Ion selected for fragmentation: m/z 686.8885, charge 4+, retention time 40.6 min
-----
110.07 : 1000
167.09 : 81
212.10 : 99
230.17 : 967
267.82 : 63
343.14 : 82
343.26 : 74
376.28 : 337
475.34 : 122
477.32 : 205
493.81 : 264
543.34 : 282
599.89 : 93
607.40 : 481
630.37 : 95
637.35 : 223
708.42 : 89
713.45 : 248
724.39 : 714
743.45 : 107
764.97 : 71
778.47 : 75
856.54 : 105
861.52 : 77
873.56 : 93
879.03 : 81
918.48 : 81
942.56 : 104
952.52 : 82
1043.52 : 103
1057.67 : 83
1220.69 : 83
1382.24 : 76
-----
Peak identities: y1 +K[+229.1629] 376.28, y2 +T 477.32, y3 +C[+57.0215] 637.35, y4 +S 724.39, y6 +GH 918.48, b1 +[+229.1629]-L 343.26, b4 +EGT 630.37, b5 +L 743.45, b6 +L 856.54, b7++ +K[+229.1629] 607.40, b10++ +PNM 778.47, b14++ 942.56, internal-PN 212.10, internal-PNM 343.14, immonium H 110.07, intact tag 230.17
Peptide call: [+229.1629]-LEGTLLK[+229.1629]PNMVTAGHSC[+57.0215]TK[+229.1629]
Conf.: high, 99%
Matched intensity: 70%
Bonds covered: 12 of 18
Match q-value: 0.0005
Protein match: Fructose-bisphosphate aldolase B (aldob, Q8JH71)
Location: 224-242
Taxon: Danio rerio
Specificity: one end was not made by the enzyme
Order not shown by the fragments: E2-T4, P8-M10, V11-A13

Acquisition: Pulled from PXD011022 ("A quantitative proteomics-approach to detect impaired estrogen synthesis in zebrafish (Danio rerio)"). Species of origin: Danio rerio. Experimental condition: material: liver; time: 21 days exposure. Cleaved with trypsin. Which instrument? Q Exactive.